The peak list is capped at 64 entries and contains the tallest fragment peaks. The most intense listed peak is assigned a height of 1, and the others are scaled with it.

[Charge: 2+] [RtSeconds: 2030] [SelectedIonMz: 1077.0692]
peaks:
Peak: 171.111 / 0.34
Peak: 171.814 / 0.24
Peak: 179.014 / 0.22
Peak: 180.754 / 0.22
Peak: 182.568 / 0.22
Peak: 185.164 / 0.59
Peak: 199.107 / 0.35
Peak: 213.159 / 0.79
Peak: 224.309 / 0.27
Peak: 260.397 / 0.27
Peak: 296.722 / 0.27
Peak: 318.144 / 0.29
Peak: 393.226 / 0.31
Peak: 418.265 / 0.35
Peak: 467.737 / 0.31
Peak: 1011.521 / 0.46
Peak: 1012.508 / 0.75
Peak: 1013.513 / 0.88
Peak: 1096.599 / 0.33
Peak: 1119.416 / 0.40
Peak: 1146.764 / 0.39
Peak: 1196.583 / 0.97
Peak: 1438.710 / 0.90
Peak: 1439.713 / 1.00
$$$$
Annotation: 418.265 is y4, 213.159 is b2, 1196.583 is b11, 1438.710 is b13, 185.164 is a2, 1439.713 is b13 iso1
ID: VIDRPENISGDLEPTVSALK (60%); or something else (40%)
Precursor neutral mass: 2152.124 Da

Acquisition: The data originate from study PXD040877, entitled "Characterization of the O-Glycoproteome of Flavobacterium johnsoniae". Species: Flavobacterium johnsoniae UW101. Cleaved with trypsin. Instrument | Orbitrap Fusion Lumos.